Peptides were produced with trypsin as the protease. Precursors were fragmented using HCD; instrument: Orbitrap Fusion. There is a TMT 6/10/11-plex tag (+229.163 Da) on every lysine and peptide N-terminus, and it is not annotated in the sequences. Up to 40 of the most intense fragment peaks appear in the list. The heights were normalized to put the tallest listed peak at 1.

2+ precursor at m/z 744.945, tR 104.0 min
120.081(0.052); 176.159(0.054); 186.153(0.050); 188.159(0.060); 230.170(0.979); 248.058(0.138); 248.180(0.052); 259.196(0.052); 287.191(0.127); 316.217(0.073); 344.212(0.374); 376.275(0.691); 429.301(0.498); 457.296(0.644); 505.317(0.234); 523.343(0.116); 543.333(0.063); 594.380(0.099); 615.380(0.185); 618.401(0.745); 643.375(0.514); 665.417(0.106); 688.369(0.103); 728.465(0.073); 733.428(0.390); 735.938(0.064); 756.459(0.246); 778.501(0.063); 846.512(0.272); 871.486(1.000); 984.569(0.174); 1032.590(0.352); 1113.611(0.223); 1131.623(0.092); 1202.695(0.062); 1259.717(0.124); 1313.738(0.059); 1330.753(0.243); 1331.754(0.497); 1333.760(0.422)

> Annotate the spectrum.
871.486 is b6, 230.170 is cleaved tag, 618.401 is y3, 376.275 is y1, 457.296 is b3, 643.375 is b4, 429.301 is a3, 733.428 is y4, 344.212 is b2, 1032.590 is y6, 846.512 is y5, 756.459 is b5, 505.317 is y2, 1113.611 is b8, 615.380 is a4, 984.569 is b7, 287.191 is b1, 316.217 is a2, 728.465 is a5, 735.938 is precursor-H2O(2+), 1202.695 is y8, 259.196 is a1

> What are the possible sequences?
GGIWLDLEK
Confidence: 99%

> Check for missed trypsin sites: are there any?
No, none.

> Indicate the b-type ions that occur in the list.
b1, b2, b3, b4, b5, b6, b7 and b8.

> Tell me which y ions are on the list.
y1, y2, y3, y4, y5, y6 and y8.

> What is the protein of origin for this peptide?
Probable cytochrome P450 28a5 (Cyp28a5, Q9V419), residues 496 to 504.